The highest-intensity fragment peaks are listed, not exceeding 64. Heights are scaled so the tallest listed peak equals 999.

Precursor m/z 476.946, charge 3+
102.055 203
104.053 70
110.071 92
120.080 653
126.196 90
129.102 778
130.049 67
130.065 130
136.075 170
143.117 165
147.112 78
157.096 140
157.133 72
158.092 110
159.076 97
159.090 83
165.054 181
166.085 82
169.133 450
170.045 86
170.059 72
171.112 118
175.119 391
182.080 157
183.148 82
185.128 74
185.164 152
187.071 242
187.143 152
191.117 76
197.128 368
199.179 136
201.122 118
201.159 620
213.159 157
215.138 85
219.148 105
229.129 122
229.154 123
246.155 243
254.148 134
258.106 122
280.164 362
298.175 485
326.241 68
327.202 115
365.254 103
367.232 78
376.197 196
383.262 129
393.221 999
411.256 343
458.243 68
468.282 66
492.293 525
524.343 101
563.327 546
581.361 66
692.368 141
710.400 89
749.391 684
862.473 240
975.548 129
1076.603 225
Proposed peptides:
1) GVPVTLIGEAVFAR (near certain)
PTMs: none
Chemical formula: C66H109N17O18
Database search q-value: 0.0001
Protein: 6-phosphogluconate dehydrogenase, decarboxylating (PGD, P52209)
Residues: 275-288
Species: Homo sapiens
Neutral mass: 1427.816 Da
Order not fixed by the main ion series: G1-V2
Fragment matches: y3 = 393.221, a2 = 129.102, y7 = 749.391, F immonium = 120.080, y5 = 563.327, y4 = 492.293, internal-PVT = 298.175, internal-VP-CO = 169.133, y1 = 175.119, internal-VP = 197.128, internal-PVT-H2O = 280.164, internal-PVTL = 411.256, y2 = 246.155, internal-GE = 187.071, y8 = 862.473, y10 = 1076.603, E immonium = 102.055, y3-NH3 = 376.197, internal-IG-CO = 143.117, internal-TL-CO = 187.143, y6 = 692.368, b2 = 157.096, b3 = 254.148, y9 = 975.548, internal-GEA = 258.106, y2-NH3 = 229.129, internal-IG = 171.112, internal-VT = 201.122, y1-NH3 = 158.092, internal-PVTLI = 524.343, internal-GE-CO = 159.076, internal-TL = 215.138, internal-PVTLIG = 581.361

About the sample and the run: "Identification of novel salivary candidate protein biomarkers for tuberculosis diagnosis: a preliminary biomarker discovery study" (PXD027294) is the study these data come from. Organism of origin: Homo sapiens. The sample: material: saliva. Enzymatic digestion was performed using trypsin. Fragmentation: HCD; instrument: Q Exactive.